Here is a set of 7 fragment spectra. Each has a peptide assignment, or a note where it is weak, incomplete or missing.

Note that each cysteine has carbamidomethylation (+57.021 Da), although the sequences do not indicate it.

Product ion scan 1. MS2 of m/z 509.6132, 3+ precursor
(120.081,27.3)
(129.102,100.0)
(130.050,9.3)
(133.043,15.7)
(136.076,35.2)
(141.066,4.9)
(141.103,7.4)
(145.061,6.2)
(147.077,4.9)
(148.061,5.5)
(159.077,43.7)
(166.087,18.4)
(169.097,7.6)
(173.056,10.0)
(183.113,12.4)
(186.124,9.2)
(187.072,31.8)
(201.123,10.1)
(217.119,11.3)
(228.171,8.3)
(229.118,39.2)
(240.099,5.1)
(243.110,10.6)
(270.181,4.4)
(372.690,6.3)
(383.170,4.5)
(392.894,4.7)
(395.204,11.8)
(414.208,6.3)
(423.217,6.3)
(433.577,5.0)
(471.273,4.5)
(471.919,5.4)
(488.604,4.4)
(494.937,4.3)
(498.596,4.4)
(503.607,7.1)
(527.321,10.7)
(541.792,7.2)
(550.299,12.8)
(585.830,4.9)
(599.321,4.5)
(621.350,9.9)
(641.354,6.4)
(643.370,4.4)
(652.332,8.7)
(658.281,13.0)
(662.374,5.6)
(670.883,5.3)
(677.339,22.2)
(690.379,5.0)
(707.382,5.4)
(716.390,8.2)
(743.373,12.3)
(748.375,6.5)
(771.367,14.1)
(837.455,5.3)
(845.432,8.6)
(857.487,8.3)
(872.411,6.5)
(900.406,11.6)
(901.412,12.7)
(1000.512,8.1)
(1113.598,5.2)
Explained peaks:
166.087	y1 +F
652.332	y5
837.455	y7 +GK
1000.512	y8 +Y
1113.598	y9 +I
621.350	y10^2 +K
670.883	y11^2 +V
471.273	y12^3 +A
187.072	b2 +DA
527.321	b5 +VKI
690.379	b6 +Y
662.374	y11-NH3^2
857.487	b8-H2O
159.077	a2
503.607	precursor-H2O^3
120.081	immonium F
136.076	immonium Y
Shortlist:
1. DAVKIYGKTKEQF (confidence 99%)
Modified residues: none
Elemental formula: C70H111N17O21
Cleavages seen: 8 of 12
Observed mass: 1525.818 Da
Order taken from the database: G7-K8, T9-Q12

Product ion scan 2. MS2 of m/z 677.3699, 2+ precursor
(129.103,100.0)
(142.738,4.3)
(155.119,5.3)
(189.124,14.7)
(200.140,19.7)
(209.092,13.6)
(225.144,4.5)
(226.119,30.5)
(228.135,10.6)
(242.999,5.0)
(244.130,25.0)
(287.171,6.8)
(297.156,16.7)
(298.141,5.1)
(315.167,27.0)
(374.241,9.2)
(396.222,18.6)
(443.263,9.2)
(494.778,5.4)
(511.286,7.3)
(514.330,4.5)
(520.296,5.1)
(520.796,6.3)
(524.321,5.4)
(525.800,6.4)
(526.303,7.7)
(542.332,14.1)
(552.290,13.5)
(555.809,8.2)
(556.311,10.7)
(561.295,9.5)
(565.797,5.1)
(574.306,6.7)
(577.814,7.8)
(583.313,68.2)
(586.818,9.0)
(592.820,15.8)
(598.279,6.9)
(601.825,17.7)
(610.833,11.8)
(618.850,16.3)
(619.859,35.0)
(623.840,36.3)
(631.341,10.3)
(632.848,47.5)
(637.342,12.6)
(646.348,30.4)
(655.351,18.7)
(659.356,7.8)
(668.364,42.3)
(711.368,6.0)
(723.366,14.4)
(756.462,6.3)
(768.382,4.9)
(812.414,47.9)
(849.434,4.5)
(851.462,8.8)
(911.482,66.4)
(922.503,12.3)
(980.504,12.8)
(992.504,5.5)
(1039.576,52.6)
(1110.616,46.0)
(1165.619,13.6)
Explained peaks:
189.124	y2 +VA
374.241	y4 +GK
598.279	y6 +SD[Cation:Na]
711.368	y7 +I
812.414	y8 +T
911.482	y9 +V
1039.576	y10 +K
520.296	y10^2
1110.616	y11 +A
555.809	y11^2
619.859	y12^2 +K
244.130	b2 +DK
315.167	b3 +A
443.263	b4 +K
542.332	b5 +V
756.462	b7 +TI
980.504	b9 +SD[Cation:Na]
1165.619	b11 +GK
583.313	b11^2
632.848	b12^2 +V
511.286	y10-H2O^2
226.119	b2-H2O
297.156	b3-H2O
298.141	b3-NH3
524.321	b5-H2O
574.306	b11-H2O^2
623.840	b12-H2O^2
287.171	a3
668.364	precursor-H2O^2
200.140	KA internal
520.796	y10^2+i
556.311	y11^2+i
Shortlist:
1. DKAKVTISDGKVA plus a sodium ion in place of a proton (+21.982 Da), site not determined (confidence 90%)
Observed mass: 1352.725 Da

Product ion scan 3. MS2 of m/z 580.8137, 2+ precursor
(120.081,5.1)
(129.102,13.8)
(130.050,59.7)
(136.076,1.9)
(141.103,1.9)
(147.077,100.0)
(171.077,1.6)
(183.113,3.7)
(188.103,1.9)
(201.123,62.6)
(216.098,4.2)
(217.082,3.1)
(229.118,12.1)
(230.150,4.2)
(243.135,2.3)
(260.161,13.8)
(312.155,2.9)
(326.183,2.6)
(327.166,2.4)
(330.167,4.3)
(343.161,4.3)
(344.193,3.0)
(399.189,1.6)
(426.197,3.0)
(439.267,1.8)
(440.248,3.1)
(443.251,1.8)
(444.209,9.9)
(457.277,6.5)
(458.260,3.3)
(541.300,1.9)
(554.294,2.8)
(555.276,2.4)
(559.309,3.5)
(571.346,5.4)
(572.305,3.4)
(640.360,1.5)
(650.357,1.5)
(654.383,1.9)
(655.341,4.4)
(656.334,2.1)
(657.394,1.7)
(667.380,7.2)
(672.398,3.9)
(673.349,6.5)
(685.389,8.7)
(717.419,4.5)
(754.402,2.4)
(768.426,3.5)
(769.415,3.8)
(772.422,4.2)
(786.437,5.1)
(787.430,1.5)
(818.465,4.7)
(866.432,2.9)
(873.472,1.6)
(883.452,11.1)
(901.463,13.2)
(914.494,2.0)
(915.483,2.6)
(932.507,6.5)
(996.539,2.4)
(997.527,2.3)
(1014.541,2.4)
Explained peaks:
147.077	y1 +Q
260.161	y2 +I
717.419	y6
818.465	y7 +T
932.507	y8 +N
229.118	b2 +DL
343.161	b3 +N
444.209	b4 +T
572.305	b5 +K
685.389	b6 +I
772.422	b7 +S
901.463	b8 +E
1014.541	b9 +I
130.050	y1-NH3
243.135	y2-NH3
914.494	y8-H2O
915.483	y8-NH3
426.197	b4-H2O
554.294	b5-H2O
555.276	b5-NH3
667.380	b6-H2O
883.452	b8-H2O
996.539	b9-H2O
997.527	b9-NH3
201.123	a2
657.394	a6
873.472	a8
188.103	NT-CO internal
216.098	NT internal
217.082	SE internal
230.150	TK internal
312.155	ISE-H2O internal
326.183	NTK-H2O internal
330.167	ISE internal
344.193	NTK internal
443.251	ISEI internal
457.277	LNTK internal
458.260	KISE internal
Shortlist:
1. DLNTKISEIQ (confidence 99%)
Modified residues: none
Elemental formula: C49H85N13O19
Cleavages seen: 8 of 9
Observed mass: 1159.613 Da
Order taken from the database: D1-L2

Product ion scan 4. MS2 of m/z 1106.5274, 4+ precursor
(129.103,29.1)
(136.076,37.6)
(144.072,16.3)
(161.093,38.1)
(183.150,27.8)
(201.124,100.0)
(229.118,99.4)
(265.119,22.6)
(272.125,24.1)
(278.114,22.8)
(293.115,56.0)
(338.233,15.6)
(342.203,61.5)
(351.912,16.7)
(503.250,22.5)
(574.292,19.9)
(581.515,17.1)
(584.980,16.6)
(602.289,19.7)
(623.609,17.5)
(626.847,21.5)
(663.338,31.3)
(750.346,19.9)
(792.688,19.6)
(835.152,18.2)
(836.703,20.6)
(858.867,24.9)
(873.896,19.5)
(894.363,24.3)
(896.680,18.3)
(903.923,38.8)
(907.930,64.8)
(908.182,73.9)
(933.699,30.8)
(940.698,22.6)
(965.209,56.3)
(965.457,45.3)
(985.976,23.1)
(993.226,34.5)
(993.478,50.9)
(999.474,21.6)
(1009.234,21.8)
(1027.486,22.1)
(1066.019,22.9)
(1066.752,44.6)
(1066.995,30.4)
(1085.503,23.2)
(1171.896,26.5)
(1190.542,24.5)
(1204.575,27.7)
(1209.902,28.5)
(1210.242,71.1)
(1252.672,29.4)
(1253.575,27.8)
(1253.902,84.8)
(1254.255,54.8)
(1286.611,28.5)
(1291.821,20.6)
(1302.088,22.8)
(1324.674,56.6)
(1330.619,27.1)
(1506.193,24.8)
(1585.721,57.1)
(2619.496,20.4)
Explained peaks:
161.093	y2 +AA
663.338	y6
229.118	b2 +DL
342.203	b3 +I
750.346	b6 +YNM
1252.672	b10
626.847	b10^2
584.980	b15^3
1209.902	b31^3
1253.575	b32^3 +M
272.125	y3-H2O
602.289	b5-NH3
201.124	a2
503.250	PIYE internal
574.292	PIYEA internal
136.076	immonium Y
1210.242	b31^3+i
1253.902	b32^3+i
Shortlist:
1. DLIYNMFKKVPTSNTEGGWSCSLAEYIRHNDMPIYEAA selected as M+2 (confidence 50%)
Observed mass: 4422.080 Da (M+2 peak)

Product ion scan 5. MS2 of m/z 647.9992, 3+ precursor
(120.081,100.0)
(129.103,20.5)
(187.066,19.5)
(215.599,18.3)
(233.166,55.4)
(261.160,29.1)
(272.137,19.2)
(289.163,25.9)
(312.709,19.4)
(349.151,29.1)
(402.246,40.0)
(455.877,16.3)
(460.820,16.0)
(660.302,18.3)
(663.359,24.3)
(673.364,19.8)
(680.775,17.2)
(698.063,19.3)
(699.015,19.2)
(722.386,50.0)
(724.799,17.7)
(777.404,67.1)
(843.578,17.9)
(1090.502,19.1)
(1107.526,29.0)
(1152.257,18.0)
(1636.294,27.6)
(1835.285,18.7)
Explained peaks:
289.163	y2 +RN
402.246	y3 +L
663.359	y5 +NF
777.404	y6 +N
1107.526	y9 +NSE
261.160	b2 +FL
722.386	b6
272.137	y2-NH3
1090.502	y9-NH3
233.166	a2
349.151	GYQ internal
120.081	immonium F
Shortlist:
1. FLGYQIINSENNFLRN (confidence 90%)
Modified residues: none
Elemental formula: C88H132N24O26
Cleavages seen: 7 of 15
Observed mass: 1940.976 Da
Order taken from the database: F1-L2, G3-I6, N8-E10, N12-F13, R15-N16

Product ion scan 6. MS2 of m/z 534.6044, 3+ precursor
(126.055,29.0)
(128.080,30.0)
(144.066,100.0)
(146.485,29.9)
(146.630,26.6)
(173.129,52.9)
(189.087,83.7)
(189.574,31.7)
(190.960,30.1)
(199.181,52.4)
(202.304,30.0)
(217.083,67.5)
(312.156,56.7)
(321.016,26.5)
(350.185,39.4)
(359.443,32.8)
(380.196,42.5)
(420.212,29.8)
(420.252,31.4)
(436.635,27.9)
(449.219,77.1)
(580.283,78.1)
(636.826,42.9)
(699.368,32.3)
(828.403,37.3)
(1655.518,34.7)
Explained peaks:
449.219	y4
699.368	y6 +HL
350.185	y6^2
828.403	y7 +E
580.283	y10^2 +SLM
636.826	y11^2 +I
217.083	b2 +DT
312.156	b3-H2O
189.087	a2
380.196	EHL internal
Shortlist:
1. DTLISLMEHLKACA (confidence 90%)
Modified residues: only the fixed ones
Elemental formula: C68H116N18O22S2
Cleavages seen: 6 of 13
Observed mass: 1600.791 Da
Order taken from the database: D1-T2, S5-M7, H9-L10, K11-A14

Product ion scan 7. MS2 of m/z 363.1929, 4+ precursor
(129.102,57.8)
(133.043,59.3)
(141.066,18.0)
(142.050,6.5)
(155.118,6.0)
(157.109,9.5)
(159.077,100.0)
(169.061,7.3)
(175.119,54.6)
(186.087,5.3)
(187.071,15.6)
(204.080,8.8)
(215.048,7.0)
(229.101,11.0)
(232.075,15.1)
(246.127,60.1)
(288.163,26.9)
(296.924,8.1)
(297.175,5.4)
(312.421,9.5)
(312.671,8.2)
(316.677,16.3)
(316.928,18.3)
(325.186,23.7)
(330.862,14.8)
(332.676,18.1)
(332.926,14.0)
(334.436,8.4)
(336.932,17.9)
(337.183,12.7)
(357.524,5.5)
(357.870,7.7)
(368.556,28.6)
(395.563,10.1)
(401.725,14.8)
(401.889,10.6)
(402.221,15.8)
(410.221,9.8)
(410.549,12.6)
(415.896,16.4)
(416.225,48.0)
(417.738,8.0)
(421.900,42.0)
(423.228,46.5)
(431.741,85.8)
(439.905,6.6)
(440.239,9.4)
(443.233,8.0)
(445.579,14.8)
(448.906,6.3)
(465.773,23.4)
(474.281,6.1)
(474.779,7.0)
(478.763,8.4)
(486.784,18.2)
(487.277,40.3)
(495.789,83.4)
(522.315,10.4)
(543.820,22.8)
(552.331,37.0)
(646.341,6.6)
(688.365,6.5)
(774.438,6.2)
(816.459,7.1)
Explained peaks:
175.119	y1 +R
431.741	y7^2
288.163	y7^3
495.789	y8^2 +K
330.862	y8^3
552.331	y9^2 +L
368.556	y9^3
421.900	y10^3 +C
316.677	y10^4
445.579	y11^3 +A
334.436	y11^4
187.071	b2 +DA
157.109	y1-H2O
423.228	y7-NH3^2
487.277	y8-NH3^2
543.820	y9-NH3^2
169.061	b2-H2O
159.077	a2
204.080	AC-CO internal
232.075	AC internal
133.043	immonium C(cam)
316.928	y10^4+i
Shortlist:
1. DACLKGNFRGRR (confidence 99%)
Modified residues: only the fixed ones
Elemental formula: C59H100N24O17S
Cleavages seen: 6 of 11
Observed mass: 1448.742 Da
Order taken from the database: G6-R11

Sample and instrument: Digestion of the proteins employed Asp-N. Note that the data were acquired on Orbitrap Exploris 480 with HCD fragmentation.